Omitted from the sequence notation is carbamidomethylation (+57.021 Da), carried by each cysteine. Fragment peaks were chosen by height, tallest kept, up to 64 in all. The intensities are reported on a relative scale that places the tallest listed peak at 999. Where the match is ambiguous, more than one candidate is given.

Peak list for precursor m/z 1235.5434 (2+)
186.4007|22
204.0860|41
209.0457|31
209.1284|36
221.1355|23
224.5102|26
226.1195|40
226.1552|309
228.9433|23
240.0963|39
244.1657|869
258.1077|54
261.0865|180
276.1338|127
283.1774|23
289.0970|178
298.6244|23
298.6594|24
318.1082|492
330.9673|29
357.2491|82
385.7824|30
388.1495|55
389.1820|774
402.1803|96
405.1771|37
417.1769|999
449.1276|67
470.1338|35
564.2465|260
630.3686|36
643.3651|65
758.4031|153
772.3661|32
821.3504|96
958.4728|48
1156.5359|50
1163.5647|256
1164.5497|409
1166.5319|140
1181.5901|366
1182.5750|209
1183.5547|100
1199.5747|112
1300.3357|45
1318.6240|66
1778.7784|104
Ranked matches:
1. YN(-nh3)GVFQECCQAEDKGACLLPK: 0.40
Observed mass: 2469.072 Da
Ions assigned: y2 = 244.1657, y3 = 357.2491, y5 = 630.3686, y15 = 1778.7784, b2 = 261.0865, b3 = 318.1082, b4 = 417.1769, b5 = 564.2465, b7 = 821.3504, y2-H2O = 226.1552, a4 = 389.1820, int. QE-H2O = 240.0963, int. QE = 258.1077, int. FQ = 276.1338, int. CQ = 289.0970, int. GACL = 402.1803, int. FQE = 405.1771, int. CCQ = 449.1276

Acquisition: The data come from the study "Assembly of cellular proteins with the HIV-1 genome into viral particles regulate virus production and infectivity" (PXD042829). The sample material stems from Homo sapiens. Experimental condition: strain: SupT1; material: Flag immunoprecipitate from cell lysate. Proteins were proteolysed with trypsin. Spectra from Q Exactive. Fragment m/z values are singly charged equivalents where a charge could be assigned, and as recorded otherwise.